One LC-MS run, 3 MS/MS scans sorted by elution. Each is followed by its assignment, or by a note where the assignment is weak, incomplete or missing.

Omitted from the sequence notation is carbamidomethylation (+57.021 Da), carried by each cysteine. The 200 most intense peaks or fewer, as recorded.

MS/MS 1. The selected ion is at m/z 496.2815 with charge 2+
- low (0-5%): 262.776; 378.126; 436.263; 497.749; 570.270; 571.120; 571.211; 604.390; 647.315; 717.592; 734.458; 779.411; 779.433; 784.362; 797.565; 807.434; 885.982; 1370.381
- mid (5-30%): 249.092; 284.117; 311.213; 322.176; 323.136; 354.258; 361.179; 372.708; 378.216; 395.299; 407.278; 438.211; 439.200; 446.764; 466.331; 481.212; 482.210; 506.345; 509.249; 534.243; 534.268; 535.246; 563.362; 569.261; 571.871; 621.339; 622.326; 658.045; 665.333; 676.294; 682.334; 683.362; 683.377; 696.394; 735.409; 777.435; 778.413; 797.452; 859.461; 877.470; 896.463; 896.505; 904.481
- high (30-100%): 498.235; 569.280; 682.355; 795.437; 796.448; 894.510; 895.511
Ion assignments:
361.18: y3
498.24: y4
569.28: y5
682.36: y6
795.44: y7
894.51: y8
481.21: y4-NH3
665.33: y6-NH3
777.44: y7-H2O
778.41: y7-NH3
877.47: y8-NH3
683.36: y6 iso1
779.41: y7-NH3 iso1
796.45: y7 iso1
797.45: y7 iso2
895.51: y8 iso1
Sequence: PVLLAHGER, probability 0.99

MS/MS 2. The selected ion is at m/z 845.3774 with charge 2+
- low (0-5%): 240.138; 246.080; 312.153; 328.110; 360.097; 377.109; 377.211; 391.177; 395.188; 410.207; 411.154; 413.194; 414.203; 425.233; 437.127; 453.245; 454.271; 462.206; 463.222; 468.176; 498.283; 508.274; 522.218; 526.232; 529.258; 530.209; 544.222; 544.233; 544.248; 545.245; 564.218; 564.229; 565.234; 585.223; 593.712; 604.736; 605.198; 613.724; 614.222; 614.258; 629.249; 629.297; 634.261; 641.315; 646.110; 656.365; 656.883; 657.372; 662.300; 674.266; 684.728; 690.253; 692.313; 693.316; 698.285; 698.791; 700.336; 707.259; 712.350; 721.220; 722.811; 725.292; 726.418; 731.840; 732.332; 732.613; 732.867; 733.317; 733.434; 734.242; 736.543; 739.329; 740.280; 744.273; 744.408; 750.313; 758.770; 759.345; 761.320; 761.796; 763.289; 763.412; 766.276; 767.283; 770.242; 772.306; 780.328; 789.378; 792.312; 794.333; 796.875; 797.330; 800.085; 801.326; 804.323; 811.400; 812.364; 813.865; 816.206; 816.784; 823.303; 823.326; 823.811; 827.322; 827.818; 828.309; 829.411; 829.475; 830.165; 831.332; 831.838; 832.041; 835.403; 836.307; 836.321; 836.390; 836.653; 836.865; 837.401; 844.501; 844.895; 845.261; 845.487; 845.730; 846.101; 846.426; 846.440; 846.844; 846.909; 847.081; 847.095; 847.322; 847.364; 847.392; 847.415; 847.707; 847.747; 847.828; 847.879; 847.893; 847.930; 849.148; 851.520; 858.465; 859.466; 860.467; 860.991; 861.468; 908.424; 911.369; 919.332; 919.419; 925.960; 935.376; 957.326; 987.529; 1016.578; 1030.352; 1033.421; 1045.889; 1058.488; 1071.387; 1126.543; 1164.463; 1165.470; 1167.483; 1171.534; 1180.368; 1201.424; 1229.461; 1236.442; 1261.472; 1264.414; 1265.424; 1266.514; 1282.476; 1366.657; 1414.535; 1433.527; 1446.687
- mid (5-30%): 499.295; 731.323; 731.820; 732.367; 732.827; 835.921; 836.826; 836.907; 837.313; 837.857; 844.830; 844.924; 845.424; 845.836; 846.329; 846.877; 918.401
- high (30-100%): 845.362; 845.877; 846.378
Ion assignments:
564.22: y4
692.31: y5
918.40: y7
1164.46: y9
731.32: y12 2+
425.23: b4
1126.54: b10
804.32: y6-NH3
722.81: y12-NH3 2+
780.33: y13-NH3 2+
508.27: b5-H2O
836.39: parent-H2O 2+
836.87: parent-NH3 2+
731.82: y12 2+ iso1
1165.47: y9 iso1
Sequence: IDPVTMDPEKPCCK, probability 0.45

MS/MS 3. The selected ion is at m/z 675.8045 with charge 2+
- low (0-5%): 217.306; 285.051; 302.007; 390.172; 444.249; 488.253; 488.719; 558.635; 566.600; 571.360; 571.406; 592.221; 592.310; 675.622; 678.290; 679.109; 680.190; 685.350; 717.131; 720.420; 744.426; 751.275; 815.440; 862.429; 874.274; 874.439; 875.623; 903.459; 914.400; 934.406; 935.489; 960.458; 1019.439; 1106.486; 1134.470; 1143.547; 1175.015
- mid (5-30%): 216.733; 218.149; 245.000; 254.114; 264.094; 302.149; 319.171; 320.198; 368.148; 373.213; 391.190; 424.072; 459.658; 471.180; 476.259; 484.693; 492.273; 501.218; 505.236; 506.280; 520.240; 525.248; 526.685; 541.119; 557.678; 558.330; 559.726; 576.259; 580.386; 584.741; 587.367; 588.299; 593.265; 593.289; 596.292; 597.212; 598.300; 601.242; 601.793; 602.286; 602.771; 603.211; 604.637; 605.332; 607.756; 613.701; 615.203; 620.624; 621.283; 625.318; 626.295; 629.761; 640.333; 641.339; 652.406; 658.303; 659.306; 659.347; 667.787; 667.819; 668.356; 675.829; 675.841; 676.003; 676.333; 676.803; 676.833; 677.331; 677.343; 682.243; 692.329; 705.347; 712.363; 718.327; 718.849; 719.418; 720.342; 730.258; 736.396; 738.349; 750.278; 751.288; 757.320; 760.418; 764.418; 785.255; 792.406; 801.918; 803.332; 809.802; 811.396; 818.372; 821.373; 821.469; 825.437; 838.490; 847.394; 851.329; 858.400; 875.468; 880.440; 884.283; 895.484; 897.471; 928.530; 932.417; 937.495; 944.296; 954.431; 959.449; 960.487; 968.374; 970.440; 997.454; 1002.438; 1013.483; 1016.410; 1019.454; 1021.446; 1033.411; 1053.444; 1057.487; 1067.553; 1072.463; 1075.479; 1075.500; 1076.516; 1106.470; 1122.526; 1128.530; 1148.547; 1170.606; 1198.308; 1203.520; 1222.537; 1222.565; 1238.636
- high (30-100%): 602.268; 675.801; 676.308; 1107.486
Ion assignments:
218.15: y2
818.37: y8
932.42: y10
1019.44: y11
1106.47: y12
1203.52: y13
602.27: y13 2+
750.28: b8
640.33: y7-H2O
914.40: y10-H2O
501.22: y11-H2O 2+
593.27: y13-H2O 2+
675.80: parent 2+
602.77: y13 2+ iso1
751.28: b8 iso1
Sequence: FPSSGGCGPANTAK, probability 0.45

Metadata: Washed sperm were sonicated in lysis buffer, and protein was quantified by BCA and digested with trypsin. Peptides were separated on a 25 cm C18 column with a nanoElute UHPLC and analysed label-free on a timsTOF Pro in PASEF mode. The sample: organism: Macaca fascicularis; material: sperm. Proteins were subjected to digestion with trypsin. MS used: timsTOF Pro.